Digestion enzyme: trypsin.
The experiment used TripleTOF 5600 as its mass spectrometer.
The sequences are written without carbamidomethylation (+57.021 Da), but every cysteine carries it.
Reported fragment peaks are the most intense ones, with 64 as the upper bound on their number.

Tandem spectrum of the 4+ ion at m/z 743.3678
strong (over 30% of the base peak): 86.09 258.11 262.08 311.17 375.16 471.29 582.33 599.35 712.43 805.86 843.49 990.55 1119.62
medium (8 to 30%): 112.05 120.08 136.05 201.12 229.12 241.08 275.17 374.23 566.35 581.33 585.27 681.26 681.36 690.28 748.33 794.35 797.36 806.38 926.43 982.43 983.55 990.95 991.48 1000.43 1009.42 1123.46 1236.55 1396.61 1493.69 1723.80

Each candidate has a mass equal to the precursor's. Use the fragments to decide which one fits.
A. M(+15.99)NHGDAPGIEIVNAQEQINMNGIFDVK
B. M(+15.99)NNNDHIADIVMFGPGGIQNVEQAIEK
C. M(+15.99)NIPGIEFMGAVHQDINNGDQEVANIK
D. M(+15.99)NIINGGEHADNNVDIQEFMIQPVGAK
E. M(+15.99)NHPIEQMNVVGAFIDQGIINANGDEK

Candidate D: M(+15.99)NIINGGEHADNNVDIQEFMIQPVGAK.

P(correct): 99%
Annotation:
m/z 275.17: y3
m/z 471.29: y5
m/z 599.35: y6
m/z 712.43: y7
m/z 843.49: y8
m/z 990.55: y9
m/z 262.08: b2
m/z 375.16: b3
m/z 982.43: b9
m/z 1396.61: b13
m/z 748.33: b14^2
m/z 805.86: b15^2
m/z 1723.80: b16
m/z 926.43: b17^2
m/z 990.95: b18^2
m/z 201.12: y2-17
m/z 582.33: y6-17
m/z 311.17: b3-64
m/z 585.27: b5-17
m/z 690.28: b13-17^2
m/z 229.12: internal-DI